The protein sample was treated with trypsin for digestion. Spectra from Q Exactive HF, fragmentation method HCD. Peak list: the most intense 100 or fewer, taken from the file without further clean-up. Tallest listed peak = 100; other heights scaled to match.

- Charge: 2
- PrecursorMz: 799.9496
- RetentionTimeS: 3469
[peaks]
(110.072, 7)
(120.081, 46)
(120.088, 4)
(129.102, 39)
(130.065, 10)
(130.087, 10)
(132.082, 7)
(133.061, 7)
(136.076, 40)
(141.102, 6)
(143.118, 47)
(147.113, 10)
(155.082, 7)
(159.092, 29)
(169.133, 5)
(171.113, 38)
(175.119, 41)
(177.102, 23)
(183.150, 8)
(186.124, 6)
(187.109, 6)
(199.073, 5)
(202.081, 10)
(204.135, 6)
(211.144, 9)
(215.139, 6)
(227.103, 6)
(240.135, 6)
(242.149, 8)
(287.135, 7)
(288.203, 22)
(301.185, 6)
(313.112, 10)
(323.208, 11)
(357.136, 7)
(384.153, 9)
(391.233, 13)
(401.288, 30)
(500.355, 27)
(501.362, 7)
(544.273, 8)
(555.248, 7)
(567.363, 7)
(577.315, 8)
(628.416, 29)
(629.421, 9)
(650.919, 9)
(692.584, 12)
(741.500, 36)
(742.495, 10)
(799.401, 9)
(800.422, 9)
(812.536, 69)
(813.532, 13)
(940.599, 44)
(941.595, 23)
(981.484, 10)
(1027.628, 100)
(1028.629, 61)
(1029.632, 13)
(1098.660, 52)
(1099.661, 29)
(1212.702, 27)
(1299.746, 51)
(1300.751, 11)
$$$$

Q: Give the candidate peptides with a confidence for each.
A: GIESNASQALQVLLR
Reliability: firm
Not ruled out: none found

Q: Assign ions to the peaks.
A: 1027.628 [y9] | 812.536 [y7] | 1028.629 [y9 isotope] | 1098.660 [y10] | 1299.746 [y12] | 143.118 [a2] | 940.599 [y8] | 175.119 [y1] | 171.113 [b2] | 741.500 [y6] | 401.288 [y3] | 1099.661 [y10 isotope] | 628.416 [y5] | 1212.702 [y11] | 500.355 [y4] | 941.595 [y8 isotope] | 288.203 [y2] | 813.532 [y7 isotope] | 1029.632 [y9 2nd isotope] | 1300.751 [y12 isotope] | 202.081 [internal-SN] | 629.421 [y5 isotope] | 242.149 [internal-LQ] | 501.362 [y4 isotope] | 555.248 [b6-NH3] | 287.135 [internal-ASQ]